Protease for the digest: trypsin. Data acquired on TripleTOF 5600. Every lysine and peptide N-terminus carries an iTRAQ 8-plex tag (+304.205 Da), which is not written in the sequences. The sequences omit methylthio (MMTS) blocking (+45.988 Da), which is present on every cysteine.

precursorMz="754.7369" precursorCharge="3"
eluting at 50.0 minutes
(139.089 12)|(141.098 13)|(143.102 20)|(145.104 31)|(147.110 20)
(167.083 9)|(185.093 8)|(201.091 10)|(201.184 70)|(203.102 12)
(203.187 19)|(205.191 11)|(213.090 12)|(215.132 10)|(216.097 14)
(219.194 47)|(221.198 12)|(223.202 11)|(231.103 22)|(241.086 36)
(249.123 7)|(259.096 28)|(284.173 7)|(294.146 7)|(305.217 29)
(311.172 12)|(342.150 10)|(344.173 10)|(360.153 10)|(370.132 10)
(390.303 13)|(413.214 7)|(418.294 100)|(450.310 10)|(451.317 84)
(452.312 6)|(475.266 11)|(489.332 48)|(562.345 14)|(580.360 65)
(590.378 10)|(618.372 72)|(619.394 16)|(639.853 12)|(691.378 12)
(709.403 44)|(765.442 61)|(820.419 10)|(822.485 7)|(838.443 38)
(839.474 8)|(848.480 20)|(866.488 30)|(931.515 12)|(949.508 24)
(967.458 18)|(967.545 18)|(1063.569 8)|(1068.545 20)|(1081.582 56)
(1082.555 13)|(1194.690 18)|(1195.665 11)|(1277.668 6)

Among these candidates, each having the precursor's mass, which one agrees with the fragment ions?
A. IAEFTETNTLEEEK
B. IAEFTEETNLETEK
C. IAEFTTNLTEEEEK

The answer is IAEFTTNLTEEEEK, option C. Series b and y, matched ions: 9 for A, 7 for B and 12 for C.

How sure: near certain, 99%
Ions assigned: 185.093: internal-TT-18; 203.102: internal-TT; 216.097: internal-TN; 249.123: internal-FT; 390.303: a1; 418.294: b1; 451.317: y1; 489.332: b2; 562.345: y2-18; 580.360: y2; 590.378: a3; 618.372: b3; 709.403: y3; 765.442: b4; 838.443: y4; 848.480: b5-18; 866.488: b5; 967.545: b6; 1063.569: b7-18; 1068.545: y6; 1081.582: b7; 1277.668: y8-18